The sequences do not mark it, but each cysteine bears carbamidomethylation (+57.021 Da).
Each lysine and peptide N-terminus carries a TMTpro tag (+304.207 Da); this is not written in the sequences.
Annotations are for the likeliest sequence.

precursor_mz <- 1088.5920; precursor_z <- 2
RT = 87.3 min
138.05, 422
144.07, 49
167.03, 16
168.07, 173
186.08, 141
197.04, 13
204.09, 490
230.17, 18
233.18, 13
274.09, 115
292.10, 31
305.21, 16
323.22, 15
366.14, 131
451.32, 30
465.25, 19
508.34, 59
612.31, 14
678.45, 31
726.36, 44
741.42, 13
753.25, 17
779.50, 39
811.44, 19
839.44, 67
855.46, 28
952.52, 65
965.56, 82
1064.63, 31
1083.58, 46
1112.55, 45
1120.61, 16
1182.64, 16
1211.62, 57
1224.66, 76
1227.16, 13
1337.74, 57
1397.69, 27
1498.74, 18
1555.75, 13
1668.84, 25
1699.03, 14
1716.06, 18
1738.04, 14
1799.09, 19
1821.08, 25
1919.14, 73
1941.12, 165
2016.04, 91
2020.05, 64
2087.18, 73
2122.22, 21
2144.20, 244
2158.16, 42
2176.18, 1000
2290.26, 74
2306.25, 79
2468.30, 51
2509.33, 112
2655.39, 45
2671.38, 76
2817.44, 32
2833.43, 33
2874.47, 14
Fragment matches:
  2176.18 precursor+
  965.56 y(7)+
  1224.66 y(9)+
  839.44 b(4)+
  952.52 b(5)+
  508.34 y(2)+
  1211.62 b(7)+
  1337.74 y(10)+
  1112.55 b(6)+
  726.36 b(3)+
  779.50 y(5)+
  1064.63 y(8)+
  678.45 y(4)+
  451.32 y(1)+
  1397.69 b(9)+
  1668.84 b(12)+
  811.44 a(4)+
  465.25 b(1)+
  1498.74 b(10)+
  305.21 cleaved tag
  612.31 b(2)+
  1555.75 b(11)+
Suggested sequence: CFNILCVGETGLGK
Reliability: low
Could also be: CFNILCVGETGIGK (low)

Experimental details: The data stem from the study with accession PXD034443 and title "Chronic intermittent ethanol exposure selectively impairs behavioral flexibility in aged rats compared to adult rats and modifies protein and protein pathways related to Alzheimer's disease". Sample organism: Rattus norvegicus. Sample details: material: hippocampus; time: aged (70 weeks old at start); tmt mix: ethanol gavage and water gavage rats; fraction: 15. Enzyme: trypsin. The spectra were recorded on Q Exactive HF.